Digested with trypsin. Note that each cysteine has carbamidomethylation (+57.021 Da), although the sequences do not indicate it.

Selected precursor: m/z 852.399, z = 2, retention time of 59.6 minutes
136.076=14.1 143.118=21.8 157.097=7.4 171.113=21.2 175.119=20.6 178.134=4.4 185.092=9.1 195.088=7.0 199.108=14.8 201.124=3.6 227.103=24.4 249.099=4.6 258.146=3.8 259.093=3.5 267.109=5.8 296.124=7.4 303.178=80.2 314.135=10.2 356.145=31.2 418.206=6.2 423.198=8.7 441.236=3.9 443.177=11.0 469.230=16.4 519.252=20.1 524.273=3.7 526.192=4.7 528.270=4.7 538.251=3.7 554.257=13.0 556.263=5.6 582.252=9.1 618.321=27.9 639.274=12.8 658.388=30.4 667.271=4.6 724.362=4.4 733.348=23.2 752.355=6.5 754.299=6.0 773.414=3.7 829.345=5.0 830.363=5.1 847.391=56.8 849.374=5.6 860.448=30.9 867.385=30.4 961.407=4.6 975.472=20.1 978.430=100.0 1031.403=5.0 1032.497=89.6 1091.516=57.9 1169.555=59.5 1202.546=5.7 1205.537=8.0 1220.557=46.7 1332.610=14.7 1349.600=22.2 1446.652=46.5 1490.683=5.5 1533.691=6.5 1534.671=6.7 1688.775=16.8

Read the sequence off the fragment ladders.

The precursor, m/z 852.399 with charge state 2+, has neutral mass 1702.783 Da.

y series, C-terminal end first, starting from the mass of water plus a proton (19.018):
y1 175.119: +156.101 = R
y2 303.178: +128.059 = Q
y3 418.206: +115.028 = D
y4 519.252: +101.046 = T
y5 618.321: +99.069 = V
y6 733.348: +115.027 = D
y7 847.391: +114.043 = N
y8 978.430: +131.039 = M
y9 1091.516: +113.086 = L/I
y10 1220.557: +129.041 = E
y11 1349.600: +129.043 = E
y12 1446.652: +97.052 = P
y13 1533.691: +87.039 = S
Subtract the last y ion from the whole peptide (MH+): 170.10 = maybe A + V, or G + L/I; order not shown

From the N-terminus, the b series, with one proton (1.007) as its origin:
b2 171.113: +170.106 = maybe A + V, or G + L/I; order not shown
b3 258.146: +87.033 = S

Combined: [170.106]SPEELMNDVTDQR. These steps give only the mass of each gap. Read L as L or I.

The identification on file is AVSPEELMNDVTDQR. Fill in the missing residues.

170.106: AV, 170.106 by calculation
The whole peptide comes to 1702.783 Da, against 1702.783 measured.

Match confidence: 0.99
Interpreted peaks: {"a2": 143.118, "internal-SP-CO": 157.097, "b2": 171.113, "y1": 175.119, "internal-SP": 185.092, "internal-PE-CO": 199.108, "internal-VT": 201.124, "internal-PE": 227.103, "b3": 258.146, "internal-EE": 259.093, "internal-SPE-H2O": 296.124, "y2": 303.178, "internal-SPE": 314.135, "internal-PEE": 356.145, "y3": 418.206, "internal-SPEE": 443.177, "internal-PEEL": 469.230, "y4": 519.252, "y5": 618.321, "y6": 733.348, "y7-NH3": 830.363, "y7": 847.391, "y8-NH3": 961.407, "y8": 978.430, "y9": 1091.516, "y10-H2O": 1202.546, "y10": 1220.557, "y11": 1349.600, "y12": 1446.652, "y13": 1533.691}